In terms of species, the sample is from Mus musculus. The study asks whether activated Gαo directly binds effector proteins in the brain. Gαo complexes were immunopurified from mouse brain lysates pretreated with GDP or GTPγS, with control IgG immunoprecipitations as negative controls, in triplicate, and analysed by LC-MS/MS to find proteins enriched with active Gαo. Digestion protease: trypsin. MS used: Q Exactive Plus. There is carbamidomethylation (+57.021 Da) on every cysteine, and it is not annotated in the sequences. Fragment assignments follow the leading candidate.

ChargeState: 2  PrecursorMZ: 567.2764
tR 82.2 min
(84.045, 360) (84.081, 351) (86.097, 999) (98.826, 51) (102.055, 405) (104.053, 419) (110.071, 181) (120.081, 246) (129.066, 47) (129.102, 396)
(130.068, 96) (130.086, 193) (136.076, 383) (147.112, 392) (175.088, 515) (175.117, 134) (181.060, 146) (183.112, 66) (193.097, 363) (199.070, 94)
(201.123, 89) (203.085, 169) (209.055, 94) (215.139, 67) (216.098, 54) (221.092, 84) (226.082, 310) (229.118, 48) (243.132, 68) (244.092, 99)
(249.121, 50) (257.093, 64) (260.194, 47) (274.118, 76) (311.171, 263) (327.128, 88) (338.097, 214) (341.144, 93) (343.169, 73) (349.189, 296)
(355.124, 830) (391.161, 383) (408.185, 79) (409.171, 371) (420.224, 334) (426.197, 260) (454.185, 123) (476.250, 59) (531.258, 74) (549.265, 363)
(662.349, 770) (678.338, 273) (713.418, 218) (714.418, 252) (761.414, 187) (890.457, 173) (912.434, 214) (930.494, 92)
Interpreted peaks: y1 (147.112), y2 (349.189), y3 (420.224), y4 (549.265), y5 (662.349), y6 (761.414), y7 (890.457), b2 (244.092), y1-H2O (129.102), y1-NH3 (130.086), y4-H2O (531.258), b2-H2O (226.082), b3-H2O (355.124), a1 (102.055), a2 (216.098), internal EV-CO (201.123), internal LE-CO (215.139), internal EV (229.118), internal LE (243.132), internal AW(ox) (274.118), immonium E-H2O (84.045), immonium K-NH3 (84.081), immonium L/I (86.097)
Best match: ENEVLEAW(ox)K (90%)
Modifications: oxidation on W8; Molecular formula: C50H76N12O18; Calculated mass: 1132.5401 Da; Error: -1.6 ppm; Explained intensity: 52%; Backbone bonds with an ion: 7 of 8; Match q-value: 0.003; From protein: Spectrin beta chain, non-erythrocytic 1 (Sptbn1, Q62261); Residues: 1886-1894; Measured neutral mass: 1132.538 Da; Residues whose order the peaks leave open: E1-N2